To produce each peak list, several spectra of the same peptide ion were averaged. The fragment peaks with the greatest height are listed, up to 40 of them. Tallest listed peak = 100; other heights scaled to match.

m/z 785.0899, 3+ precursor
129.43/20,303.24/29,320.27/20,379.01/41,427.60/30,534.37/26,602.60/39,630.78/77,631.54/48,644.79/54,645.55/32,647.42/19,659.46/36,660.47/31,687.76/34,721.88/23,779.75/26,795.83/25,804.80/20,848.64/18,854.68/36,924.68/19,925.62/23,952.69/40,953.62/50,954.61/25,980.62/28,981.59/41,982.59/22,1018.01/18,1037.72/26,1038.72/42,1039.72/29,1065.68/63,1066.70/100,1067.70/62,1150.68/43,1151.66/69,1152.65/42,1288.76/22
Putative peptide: YRPELPPVLHGISFVIN(deam)GSEK
Estimated confidence: 0.99
Modifications: deamidation on N17
Theoretical neutral mass: 2352.2478 Da
Share of listed intensity explained: 46%
Bonds covered: 9 of 20
Residues whose order the peaks leave open: Y1-R2, P3-L5, S13-K21
Interpreted peaks:
  981.59 y9
  1151.66 y11
  1288.76 y12
  644.79 y12 2+
  1018.01 y19 2+
  320.27 b2
  659.46 b5
  379.01 b6 2+
  427.60 b7 2+
  952.69 b8
  1065.68 b9
  630.78 b11 2+
  303.24 b2-NH3
  924.68 a8
  1037.72 a9
  721.88 b13-H2O 2+ or b13-NH3 2+
  982.59 y9 13C
  1152.65 y11 13C

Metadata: The sample originates from Zea mays. The peptide ions were fragmented by HCD. Expect fragment mass errors of up to 0.5 m/z.